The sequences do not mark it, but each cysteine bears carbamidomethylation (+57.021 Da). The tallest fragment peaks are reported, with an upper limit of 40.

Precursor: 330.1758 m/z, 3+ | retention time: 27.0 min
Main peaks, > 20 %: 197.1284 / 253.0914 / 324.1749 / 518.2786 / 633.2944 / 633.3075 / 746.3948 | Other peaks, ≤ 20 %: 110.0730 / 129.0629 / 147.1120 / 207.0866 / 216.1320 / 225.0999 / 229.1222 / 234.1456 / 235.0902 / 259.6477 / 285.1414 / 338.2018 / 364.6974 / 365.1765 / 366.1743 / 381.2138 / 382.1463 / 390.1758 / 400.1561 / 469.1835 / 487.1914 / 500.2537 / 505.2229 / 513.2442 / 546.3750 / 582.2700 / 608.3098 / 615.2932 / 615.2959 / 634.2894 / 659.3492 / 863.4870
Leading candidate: EILDHFSK (99%)
Theoretical neutral mass: 987.5025 Da
Explained intensity: 48%
Cleavages seen: 6 of 7
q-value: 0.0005
Protein: Estradiol 17-beta-dehydrogenase 2 (Hsd17b2, P51658)
Protein positions: 283-290
Protein's organism: Mus musculus
Measured neutral mass: 987.506 Da
Order not fixed by the main ion series: E1-I2
Ions assigned:
* 746.3948 = y6+
* 633.2944 = y5+
* 324.1749 = precursor-H2O+++
* 518.2786 = y4+
* 487.1914 = int(DHFS)
* 500.2537 = y4-H2O+
* 216.1320 = y2-H2O+
* 234.1456 = y2+
* 365.1765 = y6-NH3++
* 147.1120 = y1+
* 381.2138 = y3+
* 110.0730 = immonium H
* 338.2018 = b3-H2O+
* 615.2932 = y5-H2O+
* 608.3098 = b5+
* 513.2442 = int(LDHF)

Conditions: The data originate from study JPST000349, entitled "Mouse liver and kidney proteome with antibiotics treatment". Sample source (organism): Mus musculus. Enzyme: trypsin. Measurements were performed with TripleTOF 5600 as the instrument.